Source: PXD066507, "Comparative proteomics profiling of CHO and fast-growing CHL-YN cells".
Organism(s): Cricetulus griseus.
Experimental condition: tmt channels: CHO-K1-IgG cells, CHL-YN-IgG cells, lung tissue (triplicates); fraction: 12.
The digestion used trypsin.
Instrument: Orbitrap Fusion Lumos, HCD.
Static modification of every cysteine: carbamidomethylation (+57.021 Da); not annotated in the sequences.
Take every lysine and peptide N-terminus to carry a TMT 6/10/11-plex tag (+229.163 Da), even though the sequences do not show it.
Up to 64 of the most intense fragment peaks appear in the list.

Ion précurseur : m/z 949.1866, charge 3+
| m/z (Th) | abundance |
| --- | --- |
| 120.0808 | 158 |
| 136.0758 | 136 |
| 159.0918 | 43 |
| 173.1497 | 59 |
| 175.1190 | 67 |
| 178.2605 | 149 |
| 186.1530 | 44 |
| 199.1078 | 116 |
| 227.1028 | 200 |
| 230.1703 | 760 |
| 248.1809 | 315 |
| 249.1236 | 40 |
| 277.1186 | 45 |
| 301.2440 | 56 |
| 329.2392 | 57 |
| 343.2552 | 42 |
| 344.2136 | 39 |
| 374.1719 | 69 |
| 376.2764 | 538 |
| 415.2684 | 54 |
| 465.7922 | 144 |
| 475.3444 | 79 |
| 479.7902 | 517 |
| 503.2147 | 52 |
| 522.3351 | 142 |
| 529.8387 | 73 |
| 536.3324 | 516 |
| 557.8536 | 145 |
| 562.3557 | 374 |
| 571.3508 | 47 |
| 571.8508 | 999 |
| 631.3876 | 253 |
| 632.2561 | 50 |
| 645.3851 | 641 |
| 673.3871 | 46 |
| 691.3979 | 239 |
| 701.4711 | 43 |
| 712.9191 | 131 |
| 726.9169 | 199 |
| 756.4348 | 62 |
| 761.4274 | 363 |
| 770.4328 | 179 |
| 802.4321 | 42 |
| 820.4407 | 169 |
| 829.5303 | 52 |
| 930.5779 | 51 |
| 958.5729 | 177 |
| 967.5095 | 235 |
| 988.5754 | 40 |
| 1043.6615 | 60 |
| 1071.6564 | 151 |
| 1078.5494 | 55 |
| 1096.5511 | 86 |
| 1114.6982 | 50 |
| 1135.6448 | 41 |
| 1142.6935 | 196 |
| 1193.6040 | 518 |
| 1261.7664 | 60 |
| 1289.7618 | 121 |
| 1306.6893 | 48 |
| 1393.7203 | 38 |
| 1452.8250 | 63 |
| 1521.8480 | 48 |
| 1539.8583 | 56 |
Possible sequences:
#1 NKQELAFYSLPEFEEWK | secure, 99%
PTMs: only the fixed ones; Elemental formula: C126[13C]12H204N25[15N]3O36; Calculated monoisotopic mass: 2844.5307 Da; Mass error: +2.6 ppm; Bond coverage: 16 of 16; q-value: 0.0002; Measured neutral mass: 2844.538 Da; Order taken from the database: none
Explained peaks: b6 2+ 571.8508, cleaved tag 230.1703, b7 2+ 645.3851, y1 376.2764, y7 1193.6040, b4 2+ 479.7902, b5 2+ 536.3324, y2 562.3557, b9-H2O 2+ 761.4274, y3 691.3979, y5 967.5095, internal PE 227.1028, b8 2+ 726.9169, b6 1142.6935, b9 2+ 770.4328, b4 958.5729, y4 820.4407, imm. F 120.0808, b5 1071.6564, imm. Y 136.0758, b7 1289.7618, internal PE-CO 199.1078, y6 1096.5511, internal PEF 374.1719, b8 1452.8250, a7 1261.7664, a5 1043.6615, b9 1539.8583, y6-H2O 1078.5494, b3 2+ 415.2684, b3 829.5303, internal PEFE 503.2147, a4 930.5779, internal PEFEE 632.2561, a6 1114.6982, b9-H2O 1521.8480, y8 1306.6893, y3-H2O 673.3871, internal EF 277.1186, imm. W 159.0918, b2 701.4711, y4-H2O 802.4321, internal EF-CO 249.1236, b1 344.2136, y9 1393.7203